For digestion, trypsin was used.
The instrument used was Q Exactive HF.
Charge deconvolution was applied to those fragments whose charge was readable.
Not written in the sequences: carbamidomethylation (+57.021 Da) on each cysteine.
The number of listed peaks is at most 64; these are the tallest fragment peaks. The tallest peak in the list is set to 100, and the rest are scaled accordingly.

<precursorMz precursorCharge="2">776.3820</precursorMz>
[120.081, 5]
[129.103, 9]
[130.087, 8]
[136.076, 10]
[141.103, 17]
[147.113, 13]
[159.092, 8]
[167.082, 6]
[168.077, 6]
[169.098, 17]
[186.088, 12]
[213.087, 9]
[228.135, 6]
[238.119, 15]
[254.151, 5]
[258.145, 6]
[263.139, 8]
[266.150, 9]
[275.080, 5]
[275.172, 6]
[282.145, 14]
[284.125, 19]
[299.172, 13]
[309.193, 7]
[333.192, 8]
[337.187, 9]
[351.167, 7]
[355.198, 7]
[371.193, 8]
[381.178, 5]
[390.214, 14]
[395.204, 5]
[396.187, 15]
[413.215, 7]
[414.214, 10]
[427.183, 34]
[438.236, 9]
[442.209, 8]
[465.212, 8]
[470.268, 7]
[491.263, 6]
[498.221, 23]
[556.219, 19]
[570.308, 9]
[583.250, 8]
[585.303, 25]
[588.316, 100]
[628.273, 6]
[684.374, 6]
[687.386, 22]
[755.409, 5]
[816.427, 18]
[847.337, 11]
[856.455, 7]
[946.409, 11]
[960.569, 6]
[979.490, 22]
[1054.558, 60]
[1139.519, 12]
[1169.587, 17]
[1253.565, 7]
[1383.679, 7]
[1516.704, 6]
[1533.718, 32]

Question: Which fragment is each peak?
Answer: 1054.558 [y9] | 427.183 [PS[Formyl]VD internal] | 585.303 [y4] | 498.221 [b5] | 284.125 [b3] | 169.098 [b2] | 141.103 [a2] | 1169.587 [y10] | 147.113 [y1] | 136.076 [imm(Y)] | 438.236 [y3] | 129.103 [y1-H2O] | 371.193 [PTTA internal] | 130.087 [y1-NH3] | 856.455 [y7] | 1383.679 [y12] | 684.374 [y5] | 258.145 [y2-NH3] | 275.172 [y2] | 755.409 [y6] | 120.081 [imm(F)]

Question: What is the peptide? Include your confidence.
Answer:
1. APS[Formyl]VDPTTAVFYQK, 0.85
2. none of these, 0.15